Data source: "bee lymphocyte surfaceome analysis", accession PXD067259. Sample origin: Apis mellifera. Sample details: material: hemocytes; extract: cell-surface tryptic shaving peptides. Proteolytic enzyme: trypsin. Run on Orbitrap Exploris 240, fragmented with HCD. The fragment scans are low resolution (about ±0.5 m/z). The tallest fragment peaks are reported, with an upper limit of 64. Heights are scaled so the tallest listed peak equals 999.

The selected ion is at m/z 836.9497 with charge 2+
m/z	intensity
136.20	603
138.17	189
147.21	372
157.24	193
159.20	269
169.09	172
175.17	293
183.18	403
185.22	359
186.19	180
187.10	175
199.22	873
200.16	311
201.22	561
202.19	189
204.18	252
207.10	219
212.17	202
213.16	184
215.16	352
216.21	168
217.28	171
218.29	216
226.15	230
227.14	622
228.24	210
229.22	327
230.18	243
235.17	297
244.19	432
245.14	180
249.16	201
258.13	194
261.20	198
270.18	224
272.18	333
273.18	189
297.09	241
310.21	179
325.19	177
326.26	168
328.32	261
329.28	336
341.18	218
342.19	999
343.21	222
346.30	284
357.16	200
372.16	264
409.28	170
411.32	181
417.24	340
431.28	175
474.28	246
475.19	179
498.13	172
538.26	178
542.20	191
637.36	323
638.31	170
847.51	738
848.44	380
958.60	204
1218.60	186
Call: LLDINEQPLGYAQAK
Est. probability: 99%
Mods: none; Theoretical neutral mass: 1671.8832 Da; Mass error: +1.0 ppm; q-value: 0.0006; Protein's organism: Apis mellifera; Residues whose order the peaks leave open: N5-Q7, P8-L9, G10-Y11
Interpreted peaks:
136.20	603	Imm-Y
138.17	189	?
147.21	372	y1
157.24	193	?
159.20	269	?
169.09	172	?
175.17	293	?
183.18	403	?
185.22	359	?
186.19	180	?
187.10	175	?
199.22	873	a2
200.16	311	?
201.22	561	?
202.19	189	?
204.18	252	?
207.10	219	?
212.17	202	?
213.16	184	?
215.16	352	?
216.21	168	?
217.28	171	?
218.29	216	y2
226.15	230	?
227.14	622	b2
228.24	210	?
229.22	327	?
230.18	243	?
235.17	297	?
244.19	432	?
245.14	180	?
249.16	201	?
258.13	194	?
261.20	198	?
270.18	224	?
272.18	333	?
273.18	189	?
297.09	241	?
310.21	179	?
325.19	177	?
326.26	168	?
328.32	261	y3-H2O
329.28	336	?
341.18	218	?
342.19	999	b3
343.21	222	?
346.30	284	y3
357.16	200	?
372.16	264	?
409.28	170	?
411.32	181	?
417.24	340	y4
431.28	175	?
474.28	246	?
475.19	179	?
498.13	172	?
538.26	178	?
542.20	191	?
637.36	323	y6
638.31	170	y6 iso1
847.51	738	y8
848.44	380	y8 iso1
958.60	204	?
1218.60	186	y11